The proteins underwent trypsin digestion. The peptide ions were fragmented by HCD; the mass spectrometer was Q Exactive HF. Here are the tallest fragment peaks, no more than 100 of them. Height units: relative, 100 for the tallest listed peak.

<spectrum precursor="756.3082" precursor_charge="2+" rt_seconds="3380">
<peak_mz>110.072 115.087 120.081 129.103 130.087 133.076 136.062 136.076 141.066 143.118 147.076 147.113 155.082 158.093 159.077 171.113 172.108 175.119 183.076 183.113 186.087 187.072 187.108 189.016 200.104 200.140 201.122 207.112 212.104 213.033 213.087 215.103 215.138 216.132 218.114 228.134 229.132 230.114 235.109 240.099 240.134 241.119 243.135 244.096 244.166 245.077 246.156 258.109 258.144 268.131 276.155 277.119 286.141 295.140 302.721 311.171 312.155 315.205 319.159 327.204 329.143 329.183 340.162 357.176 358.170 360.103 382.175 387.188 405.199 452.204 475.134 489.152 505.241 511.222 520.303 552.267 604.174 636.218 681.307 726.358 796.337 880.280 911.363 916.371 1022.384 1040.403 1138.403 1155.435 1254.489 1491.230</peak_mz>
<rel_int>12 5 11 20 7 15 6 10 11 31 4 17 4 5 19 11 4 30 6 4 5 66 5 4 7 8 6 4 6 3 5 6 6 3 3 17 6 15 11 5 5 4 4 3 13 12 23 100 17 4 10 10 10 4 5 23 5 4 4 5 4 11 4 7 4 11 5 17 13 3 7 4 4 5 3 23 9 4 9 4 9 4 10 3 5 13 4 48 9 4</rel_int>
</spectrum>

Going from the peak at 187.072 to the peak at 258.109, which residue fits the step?
A difference of 71.037 is observed; it matches alanine (A), residue mass 71.037.

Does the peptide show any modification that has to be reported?
No reportable modification.

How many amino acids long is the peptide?
Peptide length = 13 residues.

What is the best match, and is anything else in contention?
ADAVDEDDEFEEK
Confidence: confident

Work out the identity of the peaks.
{"147.113": "y1", "276.155": "y2", "405.199": "y3", "552.267": "y4", "681.307": "y5", "796.337": "y6", "911.363": "y7", "1040.403": "y8", "1155.435": "y9", "1254.489": "y10", "187.072": "b2", "258.109": "b3", "357.176": "b4", "129.103": "y1-18", "130.087": "y1-17", "258.144": "y2-18", "387.188": "y3-18", "1022.384": "y8-18", "1138.403": "y9-17", "240.099": "b3-18", "159.077": "a2", "230.114": "a3", "329.183": "a4", "143.118": "AV-28 internal", "171.113": "AV internal", "187.108": "VD-28 internal", "215.103": "VD internal", "245.077": "DE internal", "277.119": "EF internal", "286.141": "DAV internal", "360.103": "DED internal", "475.134": "DEDD internal", "120.081": "immonium F"}